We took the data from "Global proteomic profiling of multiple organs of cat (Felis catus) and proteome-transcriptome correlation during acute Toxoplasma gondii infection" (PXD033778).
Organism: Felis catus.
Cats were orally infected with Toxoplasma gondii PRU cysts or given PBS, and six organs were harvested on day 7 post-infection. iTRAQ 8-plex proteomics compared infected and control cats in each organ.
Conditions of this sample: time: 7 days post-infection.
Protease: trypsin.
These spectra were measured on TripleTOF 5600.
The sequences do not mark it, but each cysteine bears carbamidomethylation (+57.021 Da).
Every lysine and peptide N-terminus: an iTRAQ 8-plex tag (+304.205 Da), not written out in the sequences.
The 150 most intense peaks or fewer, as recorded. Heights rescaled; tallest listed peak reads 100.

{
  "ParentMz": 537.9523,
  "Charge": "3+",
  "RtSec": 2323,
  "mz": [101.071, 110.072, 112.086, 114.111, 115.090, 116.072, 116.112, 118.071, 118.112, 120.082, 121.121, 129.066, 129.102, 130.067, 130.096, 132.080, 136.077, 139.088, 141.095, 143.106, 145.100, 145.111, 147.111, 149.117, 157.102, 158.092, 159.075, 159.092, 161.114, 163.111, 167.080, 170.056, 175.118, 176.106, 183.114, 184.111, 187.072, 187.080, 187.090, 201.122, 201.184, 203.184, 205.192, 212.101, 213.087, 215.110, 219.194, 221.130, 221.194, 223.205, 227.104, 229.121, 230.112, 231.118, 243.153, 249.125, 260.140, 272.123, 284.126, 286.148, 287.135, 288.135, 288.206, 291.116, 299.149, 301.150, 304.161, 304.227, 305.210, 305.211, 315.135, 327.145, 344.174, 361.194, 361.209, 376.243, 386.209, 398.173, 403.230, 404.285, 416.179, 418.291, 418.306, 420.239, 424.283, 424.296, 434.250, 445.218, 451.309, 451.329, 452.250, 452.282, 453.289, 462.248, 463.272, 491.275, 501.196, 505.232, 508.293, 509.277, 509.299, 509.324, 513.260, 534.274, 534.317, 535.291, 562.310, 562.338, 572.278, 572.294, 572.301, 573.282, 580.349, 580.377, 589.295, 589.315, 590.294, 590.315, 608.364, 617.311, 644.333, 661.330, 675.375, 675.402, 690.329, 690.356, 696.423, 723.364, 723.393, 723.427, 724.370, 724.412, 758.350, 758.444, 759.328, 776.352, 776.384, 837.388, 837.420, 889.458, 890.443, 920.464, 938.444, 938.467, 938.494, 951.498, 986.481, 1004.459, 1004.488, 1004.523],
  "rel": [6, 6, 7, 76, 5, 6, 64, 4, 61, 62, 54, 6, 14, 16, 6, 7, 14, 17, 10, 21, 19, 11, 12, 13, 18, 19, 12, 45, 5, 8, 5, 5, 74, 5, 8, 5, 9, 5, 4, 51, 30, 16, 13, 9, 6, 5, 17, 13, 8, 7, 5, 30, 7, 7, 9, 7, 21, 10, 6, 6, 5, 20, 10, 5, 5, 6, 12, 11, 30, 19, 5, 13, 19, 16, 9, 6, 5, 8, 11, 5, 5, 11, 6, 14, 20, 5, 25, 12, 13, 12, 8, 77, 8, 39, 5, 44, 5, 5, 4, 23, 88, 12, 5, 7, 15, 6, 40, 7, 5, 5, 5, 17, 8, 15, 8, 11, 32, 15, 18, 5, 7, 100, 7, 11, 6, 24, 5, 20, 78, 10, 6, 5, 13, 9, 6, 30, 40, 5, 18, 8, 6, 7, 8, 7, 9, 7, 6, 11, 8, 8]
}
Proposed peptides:
  FGVDLDAQTWR (near certain, 99%)
Modified residues: only the fixed ones
Calculated mass: 1610.8360 Da
Matched intensity: 45%
Backbone bonds with an ion: 10 of 10
Protein match: Trifunctional purine biosynthetic protein adenosine-3 (GART, A0ABI7YY15)
Protein positions: 698-708
Species: Felis catus
Observed mass: 1610.835 Da
Order taken from the database: none
Identified fragments:
| m/z | ion |
|---|---|
| 661.330 | y5 |
| 509.299 | b2 |
| 723.393 | b4 |
| 452.282 | b1 |
| 114.111 | reporter ion |
| 175.118 | y1 |
| 116.112 | reporter ion |
| 118.112 | reporter ion |
| 121.121 | reporter ion |
| 159.092 | imm W |
| 776.384 | y6 |
| 462.248 | y3 |
| 424.283 | a1 |
| 344.174 | y2-NH3 |
| 305.211 | whole tag |
| 158.092 | y1-NH3 |
| 608.364 | b3 |
| 573.282 | y4-NH3 |
| 361.194 | y2 |
| 580.377 | a3 |
| 590.315 | y4 |
| 758.350 | y6-H2O |
| 445.218 | y3-NH3 |
| 272.123 | int GVD |
| 1004.488 | y8 |
| 453.289 | b1 M+1 |
| 889.458 | y7 |
| 1004.523 | b7-H2O |
| 951.498 | b6 |
| 112.086 | imm R-NH3 |
| 301.150 | int AQT |
| 101.071 | imm Q |
| 759.328 | y6-NH3 |
| 986.481 | y8-H2O |
| 572.278 | y10-NH3²⁺ |
| 572.294 | y4-H2O |
| 287.135 | y4-NH3²⁺ |